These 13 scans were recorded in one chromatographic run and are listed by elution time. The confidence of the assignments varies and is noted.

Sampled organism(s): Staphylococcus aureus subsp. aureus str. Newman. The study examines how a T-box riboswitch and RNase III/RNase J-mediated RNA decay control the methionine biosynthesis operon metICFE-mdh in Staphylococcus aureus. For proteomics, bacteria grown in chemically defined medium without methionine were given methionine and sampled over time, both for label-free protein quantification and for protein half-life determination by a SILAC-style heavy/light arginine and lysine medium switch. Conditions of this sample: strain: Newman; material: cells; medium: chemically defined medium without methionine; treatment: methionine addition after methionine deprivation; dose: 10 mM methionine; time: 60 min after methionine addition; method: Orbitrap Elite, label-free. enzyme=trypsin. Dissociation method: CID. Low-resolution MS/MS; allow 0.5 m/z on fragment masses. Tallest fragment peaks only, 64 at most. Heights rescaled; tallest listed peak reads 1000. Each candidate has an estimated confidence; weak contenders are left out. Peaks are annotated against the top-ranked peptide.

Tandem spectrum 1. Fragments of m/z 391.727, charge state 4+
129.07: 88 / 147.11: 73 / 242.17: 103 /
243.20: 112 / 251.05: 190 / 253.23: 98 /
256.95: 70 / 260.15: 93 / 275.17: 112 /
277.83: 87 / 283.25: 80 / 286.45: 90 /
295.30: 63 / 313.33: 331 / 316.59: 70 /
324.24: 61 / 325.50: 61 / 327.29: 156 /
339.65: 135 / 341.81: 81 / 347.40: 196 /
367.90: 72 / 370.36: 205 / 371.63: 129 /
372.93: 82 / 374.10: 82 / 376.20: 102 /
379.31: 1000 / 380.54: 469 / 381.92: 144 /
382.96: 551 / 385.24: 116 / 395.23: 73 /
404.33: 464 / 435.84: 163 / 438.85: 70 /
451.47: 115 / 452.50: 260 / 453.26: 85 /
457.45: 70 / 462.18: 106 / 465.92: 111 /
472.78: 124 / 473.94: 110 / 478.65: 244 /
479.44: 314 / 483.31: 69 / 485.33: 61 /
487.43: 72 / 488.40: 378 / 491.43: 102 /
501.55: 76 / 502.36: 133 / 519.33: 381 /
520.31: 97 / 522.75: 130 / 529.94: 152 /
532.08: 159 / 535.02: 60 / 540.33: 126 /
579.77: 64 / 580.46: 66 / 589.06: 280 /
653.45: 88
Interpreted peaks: y1 at 147.11, y2 at 275.17, y4 at 502.36, y5^2 at 295.30, y7^2 at 379.31, y8^2 at 435.84, b2 at 324.24, b4^2 at 283.25, b6^2 at 404.33, b8^2 at 488.40, b9^2 at 532.08, b10^2 at 589.06, y4-NH3 at 485.33, b8-H2O^2 at 479.44, y3-H2O or y7-H2O^2 at 370.36
Best candidate: (cam)-HEKLELPASNIKK (0.70); or H(cam)EKLELPASNIKK (0.15)
Source protein: Small ribosomal subunit protein uS8 (rpsH, A6QJ78)
Protein positions: 22-34

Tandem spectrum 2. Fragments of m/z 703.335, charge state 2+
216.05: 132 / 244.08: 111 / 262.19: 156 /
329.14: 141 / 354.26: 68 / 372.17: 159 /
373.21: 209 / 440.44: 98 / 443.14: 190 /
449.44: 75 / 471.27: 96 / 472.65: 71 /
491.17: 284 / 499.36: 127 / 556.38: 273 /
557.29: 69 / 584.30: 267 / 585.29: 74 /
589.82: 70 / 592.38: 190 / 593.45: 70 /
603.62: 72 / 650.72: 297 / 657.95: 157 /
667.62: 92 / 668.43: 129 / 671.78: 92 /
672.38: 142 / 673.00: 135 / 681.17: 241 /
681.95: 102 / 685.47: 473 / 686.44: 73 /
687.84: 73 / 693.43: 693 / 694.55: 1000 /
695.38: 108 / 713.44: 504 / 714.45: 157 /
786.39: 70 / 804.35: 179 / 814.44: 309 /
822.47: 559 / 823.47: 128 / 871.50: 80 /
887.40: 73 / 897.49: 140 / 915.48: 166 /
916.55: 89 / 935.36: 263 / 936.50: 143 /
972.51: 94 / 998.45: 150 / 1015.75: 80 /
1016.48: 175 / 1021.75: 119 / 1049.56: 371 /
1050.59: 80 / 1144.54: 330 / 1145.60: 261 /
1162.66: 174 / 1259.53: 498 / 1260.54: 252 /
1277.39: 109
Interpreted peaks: -
Best candidate: no confident match

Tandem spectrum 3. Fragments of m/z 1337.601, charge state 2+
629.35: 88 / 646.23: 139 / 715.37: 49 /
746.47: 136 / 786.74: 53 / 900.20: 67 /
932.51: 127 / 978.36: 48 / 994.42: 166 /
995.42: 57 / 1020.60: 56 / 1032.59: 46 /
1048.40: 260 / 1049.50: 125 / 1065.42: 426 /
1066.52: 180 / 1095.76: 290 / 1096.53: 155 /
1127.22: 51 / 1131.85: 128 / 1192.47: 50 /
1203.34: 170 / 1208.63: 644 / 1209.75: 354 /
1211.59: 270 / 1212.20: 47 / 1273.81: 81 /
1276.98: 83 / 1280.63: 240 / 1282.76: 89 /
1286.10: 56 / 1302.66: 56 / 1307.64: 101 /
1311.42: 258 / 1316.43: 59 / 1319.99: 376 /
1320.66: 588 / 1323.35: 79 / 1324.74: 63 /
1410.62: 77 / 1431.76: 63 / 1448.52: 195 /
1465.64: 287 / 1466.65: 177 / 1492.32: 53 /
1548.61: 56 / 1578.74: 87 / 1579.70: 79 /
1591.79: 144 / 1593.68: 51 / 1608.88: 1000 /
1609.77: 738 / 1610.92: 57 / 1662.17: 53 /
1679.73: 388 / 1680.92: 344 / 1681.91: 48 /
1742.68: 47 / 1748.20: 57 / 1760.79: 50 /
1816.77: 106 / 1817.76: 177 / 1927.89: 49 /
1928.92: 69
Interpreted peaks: y6 at 746.47, y7 at 932.51, y8 at 1095.76, y9 at 1208.63, y11 at 1410.62, y13 at 1608.88, y14 at 1679.73, y20^2 at 1212.20, y21^2 at 1280.63, b5 at 646.23, b8 at 995.42, b9 at 1066.52, b13 at 1466.65, b14 at 1579.70, b15 at 1742.68, b16 at 1928.92, y13-NH3 at 1591.79, y15-H2O^2 at 900.20, y20-H2O^2 at 1203.34, b5-NH3 at 629.35, b8-NH3 at 978.36, b9-H2O at 1048.40, a6 at 715.37, y9+i at 1209.75, y13+i at 1609.77, y14+i at 1680.92
Best candidate: NHC(cam)AYPN(deam)HAPTSDIYWNNIETR (0.55); or NHC(cam)AYPNHAPTSDIYWNNIETR with an M+1 precursor (0.30)
Source protein: Uncharacterized protein (NWMN_1739, A0A0H3KDJ8)
Protein positions: 85-106

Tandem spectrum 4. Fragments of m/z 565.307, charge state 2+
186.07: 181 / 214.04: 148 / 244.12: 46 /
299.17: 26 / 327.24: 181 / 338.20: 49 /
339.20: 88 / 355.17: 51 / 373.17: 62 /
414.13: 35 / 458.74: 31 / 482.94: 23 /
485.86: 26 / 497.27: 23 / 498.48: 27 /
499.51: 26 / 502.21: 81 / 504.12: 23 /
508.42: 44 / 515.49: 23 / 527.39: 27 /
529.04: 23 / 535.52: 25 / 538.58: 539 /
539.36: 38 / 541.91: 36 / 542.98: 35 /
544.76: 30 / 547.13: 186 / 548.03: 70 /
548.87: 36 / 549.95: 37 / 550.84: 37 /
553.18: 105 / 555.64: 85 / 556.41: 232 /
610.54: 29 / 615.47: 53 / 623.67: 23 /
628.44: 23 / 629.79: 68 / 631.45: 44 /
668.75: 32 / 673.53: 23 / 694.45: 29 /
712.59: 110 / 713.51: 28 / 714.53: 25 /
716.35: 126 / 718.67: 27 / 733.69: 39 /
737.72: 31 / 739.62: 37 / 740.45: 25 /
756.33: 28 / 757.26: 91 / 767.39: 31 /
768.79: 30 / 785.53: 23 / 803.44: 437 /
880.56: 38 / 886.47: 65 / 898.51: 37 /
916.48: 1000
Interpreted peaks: y2 at 244.12, y3 at 373.17, y4 at 502.21, y6 at 716.35, y7 at 803.44, y8 at 916.48, b2 at 214.04, b3 at 327.24, b4 at 414.13, b6 at 628.44, b7 at 757.26, b8 at 886.47, y3-H2O at 355.17, y8-H2O at 898.51, b5-H2O at 497.27, a2 at 186.07, a3 at 299.17, precursor-H2O^2 at 556.41
Best candidate: NVLSTLEQ(deam)PK (0.99)
Modifications: deamidation on Q8
Molecular formula: C49H84N12O18
Intensity explained: 54%
Source protein: Large ribosomal subunit protein uL4 (rplD, A6QJ91)
Protein positions: 141-150
Order not shown by the fragments: N1-V2, T5-L6, P9-K10

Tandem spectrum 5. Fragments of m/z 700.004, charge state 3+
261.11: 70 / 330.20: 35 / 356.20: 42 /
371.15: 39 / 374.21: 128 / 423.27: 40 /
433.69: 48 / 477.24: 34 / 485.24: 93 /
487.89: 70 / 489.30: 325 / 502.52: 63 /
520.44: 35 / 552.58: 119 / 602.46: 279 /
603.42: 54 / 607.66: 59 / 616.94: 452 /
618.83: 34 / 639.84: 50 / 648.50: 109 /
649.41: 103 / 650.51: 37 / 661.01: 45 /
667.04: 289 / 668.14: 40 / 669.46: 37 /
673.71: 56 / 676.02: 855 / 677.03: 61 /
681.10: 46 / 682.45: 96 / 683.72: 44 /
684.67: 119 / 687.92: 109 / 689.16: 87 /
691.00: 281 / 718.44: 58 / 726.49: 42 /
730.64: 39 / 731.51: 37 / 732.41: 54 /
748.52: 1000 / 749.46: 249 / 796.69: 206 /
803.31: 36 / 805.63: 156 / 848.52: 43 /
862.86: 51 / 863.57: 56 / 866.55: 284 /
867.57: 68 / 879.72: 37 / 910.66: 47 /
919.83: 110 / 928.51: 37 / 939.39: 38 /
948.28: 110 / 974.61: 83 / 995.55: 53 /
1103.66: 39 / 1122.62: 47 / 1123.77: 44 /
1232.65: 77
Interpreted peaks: -
Best candidate: unassigned

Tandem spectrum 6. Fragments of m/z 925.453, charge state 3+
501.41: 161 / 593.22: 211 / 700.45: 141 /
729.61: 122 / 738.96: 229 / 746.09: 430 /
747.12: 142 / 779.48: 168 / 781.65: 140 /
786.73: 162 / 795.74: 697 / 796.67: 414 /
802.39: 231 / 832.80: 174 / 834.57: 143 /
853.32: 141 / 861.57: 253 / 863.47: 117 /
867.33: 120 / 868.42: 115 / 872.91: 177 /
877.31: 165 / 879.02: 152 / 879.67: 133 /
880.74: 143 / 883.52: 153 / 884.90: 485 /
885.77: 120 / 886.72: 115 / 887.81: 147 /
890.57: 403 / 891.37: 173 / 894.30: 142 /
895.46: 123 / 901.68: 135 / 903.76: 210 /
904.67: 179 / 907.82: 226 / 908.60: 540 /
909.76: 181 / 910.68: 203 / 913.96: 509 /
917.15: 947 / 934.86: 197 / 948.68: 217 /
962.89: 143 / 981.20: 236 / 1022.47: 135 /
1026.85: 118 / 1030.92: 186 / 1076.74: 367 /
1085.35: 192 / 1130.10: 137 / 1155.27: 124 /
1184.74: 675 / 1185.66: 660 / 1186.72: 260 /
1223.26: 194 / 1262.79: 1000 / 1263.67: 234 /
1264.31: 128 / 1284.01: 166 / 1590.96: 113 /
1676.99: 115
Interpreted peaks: y11 at 1184.74, y18^2 at 948.68, y20^2 at 1026.85, y25^2 at 1262.79, b15^2 at 746.09, b16^2 at 795.74, b18^2 at 872.91, b19^2 at 908.60, b23^2 at 1130.10, b6-NH3 or y11^2 at 593.22
Best candidate: LHGQSSIGVGGHMN(deam)DVPGAESINEVLR (0.50); or LHGQSSIGVGGHMNDVPGAESIN(deam)EVLR (0.10)

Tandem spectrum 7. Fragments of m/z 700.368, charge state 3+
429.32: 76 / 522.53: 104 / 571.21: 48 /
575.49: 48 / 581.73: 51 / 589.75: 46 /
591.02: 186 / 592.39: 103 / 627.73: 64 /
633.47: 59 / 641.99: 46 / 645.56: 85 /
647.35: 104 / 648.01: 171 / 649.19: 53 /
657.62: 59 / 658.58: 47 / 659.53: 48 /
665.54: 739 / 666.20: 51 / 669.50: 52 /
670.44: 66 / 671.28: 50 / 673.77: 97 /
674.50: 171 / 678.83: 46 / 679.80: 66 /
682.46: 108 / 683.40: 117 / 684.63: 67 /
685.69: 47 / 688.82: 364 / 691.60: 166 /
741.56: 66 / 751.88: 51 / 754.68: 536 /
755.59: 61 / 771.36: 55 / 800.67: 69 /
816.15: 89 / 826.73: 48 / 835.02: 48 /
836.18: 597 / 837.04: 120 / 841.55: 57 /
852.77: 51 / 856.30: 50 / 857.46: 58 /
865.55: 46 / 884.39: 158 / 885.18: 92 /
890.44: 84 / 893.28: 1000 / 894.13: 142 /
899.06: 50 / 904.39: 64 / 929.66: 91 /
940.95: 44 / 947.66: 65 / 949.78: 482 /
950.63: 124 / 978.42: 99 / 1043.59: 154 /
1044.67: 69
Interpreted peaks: -
Best candidate: unassigned

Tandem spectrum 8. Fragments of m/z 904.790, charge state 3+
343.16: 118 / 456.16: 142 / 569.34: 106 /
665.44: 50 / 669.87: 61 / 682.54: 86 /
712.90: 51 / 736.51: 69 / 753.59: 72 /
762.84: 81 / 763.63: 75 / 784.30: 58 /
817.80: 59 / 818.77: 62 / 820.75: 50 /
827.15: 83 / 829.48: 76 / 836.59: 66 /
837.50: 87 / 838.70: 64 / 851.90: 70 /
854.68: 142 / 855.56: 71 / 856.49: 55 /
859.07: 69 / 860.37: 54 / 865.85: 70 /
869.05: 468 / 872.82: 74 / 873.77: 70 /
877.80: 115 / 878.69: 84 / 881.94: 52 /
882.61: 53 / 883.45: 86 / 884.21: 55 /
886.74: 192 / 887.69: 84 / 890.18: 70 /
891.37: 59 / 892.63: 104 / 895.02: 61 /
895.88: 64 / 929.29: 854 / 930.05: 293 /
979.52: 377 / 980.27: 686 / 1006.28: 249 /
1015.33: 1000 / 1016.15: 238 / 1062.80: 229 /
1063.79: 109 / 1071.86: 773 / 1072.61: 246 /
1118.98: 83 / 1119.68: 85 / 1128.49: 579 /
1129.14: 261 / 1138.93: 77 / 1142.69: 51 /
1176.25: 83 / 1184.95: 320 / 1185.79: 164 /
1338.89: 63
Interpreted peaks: y7 at 829.48, y10 at 1142.69, y12 at 1338.89, y12^2 at 669.87, y14^2 at 762.84, y15^2 at 827.15, y17^2 at 929.29, y18^2 at 979.52, y19^2 at 1015.33, y20^2 at 1071.86, y21^2 at 1128.49, y22^2 at 1184.95, b3 at 343.16, b4 at 456.16, b5 at 569.34, b6 at 682.54, b7 at 753.59, b8 at 854.68, b6-NH3 at 665.44, b7-NH3 at 736.51, b8-H2O at 836.59, b8-NH3 at 837.50, a9 at 883.45, b8+i at 855.56
Best candidate: NEVIIIATGM(ox)QGEPVEALSQMAQHK with an M+2 precursor (0.60); or NEVIIIATGM(ox)Q(deam)GEPVEALSQMAQHK with an M+1 precursor (0.25)
Source protein: Ribonuclease J 2 (rnj2, Q99UJ7)
Protein positions: 294-318

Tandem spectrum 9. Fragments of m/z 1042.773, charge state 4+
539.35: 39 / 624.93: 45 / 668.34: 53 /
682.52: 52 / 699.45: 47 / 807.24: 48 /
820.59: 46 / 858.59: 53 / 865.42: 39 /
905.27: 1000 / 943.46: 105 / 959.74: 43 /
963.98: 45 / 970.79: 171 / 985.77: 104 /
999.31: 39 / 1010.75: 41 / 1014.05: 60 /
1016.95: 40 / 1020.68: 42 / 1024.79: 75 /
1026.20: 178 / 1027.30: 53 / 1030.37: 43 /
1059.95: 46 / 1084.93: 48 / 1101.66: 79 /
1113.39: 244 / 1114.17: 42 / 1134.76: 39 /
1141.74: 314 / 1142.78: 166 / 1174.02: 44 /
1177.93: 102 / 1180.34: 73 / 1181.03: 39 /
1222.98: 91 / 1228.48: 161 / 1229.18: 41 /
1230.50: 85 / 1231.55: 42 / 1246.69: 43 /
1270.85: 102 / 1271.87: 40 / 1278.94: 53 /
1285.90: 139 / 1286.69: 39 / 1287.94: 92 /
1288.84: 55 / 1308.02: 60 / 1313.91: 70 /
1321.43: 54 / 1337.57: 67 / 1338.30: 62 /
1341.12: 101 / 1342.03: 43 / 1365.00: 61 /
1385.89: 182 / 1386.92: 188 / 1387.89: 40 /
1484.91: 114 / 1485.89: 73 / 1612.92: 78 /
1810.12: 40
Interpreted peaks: y7 at 905.27, y8 at 1020.68, y10^2 at 624.93, y11^2 at 682.52, y22^2 at 1287.94, y24^2 at 1386.92, y33^3 at 1222.98, b9 at 865.42, b37^3 at 1341.12, y21^2 or y10-H2O at 1230.50
Best candidate: DLSNAGAHVVDESVVVDNNIVTSRVPDDLDDFNREIVK with an M+2 precursor (0.55); or DLSNAGAHVVDESVVVDNNIVTSRVPDDLDDFN(deam)REIVK with an M+1 precursor (0.20); or DLSNAGAHVVDESVVVDNN(deam)IVTSRVPDDLDDFNREIVK with an M+1 precursor (0.05); or DLSNAGAHVVDESVVVDN(deam)NIVTSRVPDDLDDFNREIVK with an M+1 precursor (0.05)
Source protein: Uncharacterized protein SAV1875 (SAV1875, P0A0K0)
Protein positions: 131-168

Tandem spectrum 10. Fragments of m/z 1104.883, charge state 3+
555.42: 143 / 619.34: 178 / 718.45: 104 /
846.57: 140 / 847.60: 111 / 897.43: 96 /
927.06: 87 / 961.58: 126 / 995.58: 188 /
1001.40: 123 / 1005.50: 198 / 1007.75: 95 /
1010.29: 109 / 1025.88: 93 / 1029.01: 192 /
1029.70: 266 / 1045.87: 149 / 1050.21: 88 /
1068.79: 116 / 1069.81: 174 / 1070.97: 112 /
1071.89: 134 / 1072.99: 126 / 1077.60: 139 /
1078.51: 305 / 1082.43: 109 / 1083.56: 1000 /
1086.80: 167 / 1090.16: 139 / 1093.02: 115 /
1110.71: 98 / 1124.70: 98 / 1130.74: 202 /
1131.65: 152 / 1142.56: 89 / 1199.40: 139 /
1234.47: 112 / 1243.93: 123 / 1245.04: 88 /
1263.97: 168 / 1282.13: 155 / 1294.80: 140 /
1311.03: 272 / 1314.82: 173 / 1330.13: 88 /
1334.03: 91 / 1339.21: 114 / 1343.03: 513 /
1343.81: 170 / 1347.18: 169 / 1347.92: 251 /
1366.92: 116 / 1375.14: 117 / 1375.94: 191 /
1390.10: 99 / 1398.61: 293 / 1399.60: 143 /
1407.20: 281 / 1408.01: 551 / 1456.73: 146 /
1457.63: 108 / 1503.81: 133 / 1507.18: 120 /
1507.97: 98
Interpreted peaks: y5 at 619.34, y6 at 718.45, y7 at 846.57, y13 at 1503.81, y19^2 at 1078.51, y20^2 at 1142.56, y21^2 at 1199.40, y22^2 at 1263.97, y24^2 at 1343.03, y25^2 at 1407.20, y26^2 at 1456.73, y27^2 at 1507.18, b12 at 1294.80, b25^2 at 1347.18, b9-H2O at 897.43, b21-H2O^2 at 1110.71, y8 or b18-H2O^2 at 961.58
Best candidate: LNATVEGTELEHQSLADMIANLDKVPEAM(ox)R with an M+1 precursor (0.90); or LNATVEGTELEHQSLADMIANLDKVP(ox)EAMR with an M+1 precursor (0.05)
Modifications: oxidation on M29
Molecular formula: C139H231N39O50S2
Intensity explained: 27%
Source protein: Superoxide dismutase [Mn/Fe] 2 (sodM, P66830)
Protein positions: 39-68
Order not shown by the fragments: L1-A3, G7-T8, Q13-D17, M18-D23, P26-R30

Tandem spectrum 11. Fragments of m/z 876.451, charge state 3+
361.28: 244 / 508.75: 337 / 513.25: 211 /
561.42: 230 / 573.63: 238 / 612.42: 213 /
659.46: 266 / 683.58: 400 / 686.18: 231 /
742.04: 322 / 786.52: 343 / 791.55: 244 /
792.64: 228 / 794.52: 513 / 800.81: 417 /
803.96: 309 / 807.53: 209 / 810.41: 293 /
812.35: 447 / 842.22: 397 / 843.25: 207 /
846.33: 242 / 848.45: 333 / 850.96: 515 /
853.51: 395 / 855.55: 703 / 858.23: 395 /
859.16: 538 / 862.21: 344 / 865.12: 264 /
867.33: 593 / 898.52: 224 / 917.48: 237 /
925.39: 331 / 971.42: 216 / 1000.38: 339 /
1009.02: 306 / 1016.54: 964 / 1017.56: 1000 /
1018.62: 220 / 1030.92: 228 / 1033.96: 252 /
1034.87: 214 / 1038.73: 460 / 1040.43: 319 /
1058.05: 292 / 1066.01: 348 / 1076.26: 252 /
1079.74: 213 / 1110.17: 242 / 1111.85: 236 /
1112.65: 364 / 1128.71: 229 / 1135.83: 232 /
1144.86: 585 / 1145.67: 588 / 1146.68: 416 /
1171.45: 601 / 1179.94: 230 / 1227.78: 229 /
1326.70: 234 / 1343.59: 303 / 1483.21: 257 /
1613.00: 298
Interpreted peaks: y2 at 361.28, y4 at 561.42, y6 at 791.55, y8 at 1016.54, y8^2 at 508.75, y9 at 1145.67, y9^2 at 573.63, y14^2 at 794.52, y19^2 at 1058.05, y22^2 at 1179.94, b5 at 513.25, b6 at 612.42, b8 at 812.35, b9 at 925.39, b10 at 1040.43, b11 at 1111.85, b13 at 1326.70, b15^2 at 742.04, b20^2 at 1033.96, b14-H2O^2 at 683.58, y9+i at 1146.68
Best candidate: (cam)-VLDGAVTVLDAQSGVEPQTETVWR (0.70)

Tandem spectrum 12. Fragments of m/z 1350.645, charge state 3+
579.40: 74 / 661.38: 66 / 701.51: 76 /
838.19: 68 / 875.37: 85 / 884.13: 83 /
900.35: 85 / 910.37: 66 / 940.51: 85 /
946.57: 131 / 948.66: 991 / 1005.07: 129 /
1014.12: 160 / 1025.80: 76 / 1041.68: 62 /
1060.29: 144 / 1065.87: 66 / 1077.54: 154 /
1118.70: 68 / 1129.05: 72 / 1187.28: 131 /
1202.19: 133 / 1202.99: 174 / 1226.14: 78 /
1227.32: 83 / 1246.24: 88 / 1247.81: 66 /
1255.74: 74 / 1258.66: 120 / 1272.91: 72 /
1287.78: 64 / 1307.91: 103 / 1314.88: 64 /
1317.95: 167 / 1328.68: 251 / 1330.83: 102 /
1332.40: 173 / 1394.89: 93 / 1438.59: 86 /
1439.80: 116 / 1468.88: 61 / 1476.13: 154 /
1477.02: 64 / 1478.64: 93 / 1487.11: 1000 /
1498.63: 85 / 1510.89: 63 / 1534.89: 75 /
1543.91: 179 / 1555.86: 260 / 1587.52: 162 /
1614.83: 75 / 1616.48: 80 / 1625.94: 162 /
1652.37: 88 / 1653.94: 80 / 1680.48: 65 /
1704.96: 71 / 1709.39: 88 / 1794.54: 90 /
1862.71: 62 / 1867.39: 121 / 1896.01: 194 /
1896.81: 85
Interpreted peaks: y14 at 1498.63, y15 at 1555.86, y18 at 1896.01, y18^2 at 948.66, y19^2 at 1014.12, y21^2 at 1129.05, y22^2 at 1202.19, y23^2 at 1258.66, y25^2 at 1330.83, y27^2 at 1394.89, y28^2 at 1438.59, y29^2 at 1487.11, y30^2 at 1543.91, b24^2 at 1247.81, b32^2 at 1653.94, y19-H2O^2 at 1005.07, y30-H2O^2 at 1534.89, y31-H2O^2 at 1616.48, b9-NH3 at 946.57, b10 or b21^2 at 1077.54, y18+i at 1896.81
Best candidate: ESNGQVNAYNPSGASGLFQTMPGWGPTNTVDQQINAAVK with an M+1 precursor (0.65); or ESNGQVNAYNPSGASGLFQ(deam)TMPGWGPTNTVDQQINAAVK (0.05); or ESN(deam)GQVNAYNPSGASGLFQTMPGWGPTNTVDQQINAAVK (0.05)

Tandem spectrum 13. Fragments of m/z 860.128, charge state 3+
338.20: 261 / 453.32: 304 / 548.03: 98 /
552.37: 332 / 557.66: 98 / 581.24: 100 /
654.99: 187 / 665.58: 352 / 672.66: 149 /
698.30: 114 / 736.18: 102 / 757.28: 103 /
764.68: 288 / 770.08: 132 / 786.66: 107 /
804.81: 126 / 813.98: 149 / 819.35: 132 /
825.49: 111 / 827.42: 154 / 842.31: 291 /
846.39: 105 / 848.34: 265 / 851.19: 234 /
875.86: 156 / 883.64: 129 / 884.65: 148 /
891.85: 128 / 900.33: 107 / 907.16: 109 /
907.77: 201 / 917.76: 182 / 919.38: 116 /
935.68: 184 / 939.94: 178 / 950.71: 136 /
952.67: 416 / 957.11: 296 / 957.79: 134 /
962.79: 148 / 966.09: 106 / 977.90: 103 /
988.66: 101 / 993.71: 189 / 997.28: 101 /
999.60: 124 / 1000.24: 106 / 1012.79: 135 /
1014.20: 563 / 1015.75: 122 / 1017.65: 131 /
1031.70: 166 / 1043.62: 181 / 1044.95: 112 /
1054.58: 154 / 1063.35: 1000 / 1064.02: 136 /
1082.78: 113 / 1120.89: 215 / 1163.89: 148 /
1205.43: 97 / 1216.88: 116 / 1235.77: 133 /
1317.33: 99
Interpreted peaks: y2 at 338.20, y3 at 453.32, y4 at 552.37, y5 at 665.58, y8 at 952.67, b7 at 827.42, b15^2 at 813.98, b18^2 at 957.79, b19^2 at 1014.20, b20^2 at 1063.35, b14^2 or y6 at 764.68
Best candidate: KQ(deam)LVDEIAEVLSNSVSTVIVDYR (0.65); or KQLVDEIAEVLSN(deam)SVSTVIVDYR (0.20)